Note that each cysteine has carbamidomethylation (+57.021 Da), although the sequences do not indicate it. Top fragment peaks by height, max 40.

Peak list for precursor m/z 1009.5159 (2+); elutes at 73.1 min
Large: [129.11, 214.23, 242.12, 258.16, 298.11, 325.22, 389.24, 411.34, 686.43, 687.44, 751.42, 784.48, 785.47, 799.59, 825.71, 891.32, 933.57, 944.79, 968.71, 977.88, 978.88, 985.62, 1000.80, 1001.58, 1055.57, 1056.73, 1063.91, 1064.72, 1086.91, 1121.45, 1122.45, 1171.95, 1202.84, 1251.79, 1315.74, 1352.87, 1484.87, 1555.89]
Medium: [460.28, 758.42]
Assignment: QIFNYTN(deam)HTVLPEALEK
Confidence in the match: 60%
Other possibilities: none in contention
Interpreted peaks: 686.43: y6+; 1000.80: p-H2O++; 129.11: y1-H2O+; 389.24: y3+ or b3+; 214.23: a2+; 258.16: y2-H2O+; 799.59: y7+; 687.44: y6+ 13C; 1315.74: b11-NH3+; 1251.79: y11+; 242.12: b2+; 1352.87: y12+; 460.28: y4+; 758.42: y13++

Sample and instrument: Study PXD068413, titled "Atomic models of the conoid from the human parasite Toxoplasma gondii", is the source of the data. The analysed material came from Toxoplasma gondii. The sample was digested using trypsin. Note that the instrument was Orbitrap Eclipse. Fragment tolerance: 0.5 m/z.